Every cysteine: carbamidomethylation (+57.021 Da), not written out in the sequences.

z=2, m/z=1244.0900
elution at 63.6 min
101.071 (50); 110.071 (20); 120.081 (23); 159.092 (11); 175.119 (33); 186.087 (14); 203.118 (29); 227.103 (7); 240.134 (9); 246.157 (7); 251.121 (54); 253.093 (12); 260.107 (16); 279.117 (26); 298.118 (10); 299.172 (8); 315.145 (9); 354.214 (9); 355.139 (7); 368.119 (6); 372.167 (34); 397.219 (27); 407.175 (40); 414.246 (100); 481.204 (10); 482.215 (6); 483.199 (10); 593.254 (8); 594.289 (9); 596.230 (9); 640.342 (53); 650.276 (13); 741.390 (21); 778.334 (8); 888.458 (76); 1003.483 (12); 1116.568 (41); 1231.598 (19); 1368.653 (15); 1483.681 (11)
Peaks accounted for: 175.12 [y1], 246.16 [y2], 414.25 [y4], 640.34 [y6], 741.39 [y7], 888.46 [y8], 1003.48 [y9], 1116.57 [y10], 1231.60 [y11], 1368.65 [y12], 1483.68 [y13], 279.12 [b2], 407.18 [b3], 593.25 [b4], 650.28 [b5], 778.33 [b6], 397.22 [y4-NH3], 251.12 [a2], 186.09 [int. GQ], 227.10 [int. PE], 240.13 [int. PAA], 253.09 [int. DH], 260.11 [int. MQ], 299.17 [int. GQL], 315.15 [int. QW], 368.12 [int. DHD], 372.17 [int. QWG], 481.20 [int. LDHD], 101.07 [imm. Q], 110.07 [imm. H], 120.08 [imm. F], 159.09 [imm. W]
Peptide: FMQWGQLLDHDLDFTPEPAAR - 99%
Modifications: none
Monoisotopic mass: 2486.1689 Da
Bond coverage: 16 of 20
Species: Homo sapiens

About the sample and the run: The sample originates from Homo sapiens. Conditions of this sample: clinical group: histologically normal; time: adult; material: monocytes; extract: basic reversed-phase peptide fractionation; method: basic reversed-phase fractionation, LTQ Orbitrap Velos; fraction: 01. Fragmentation: HCD.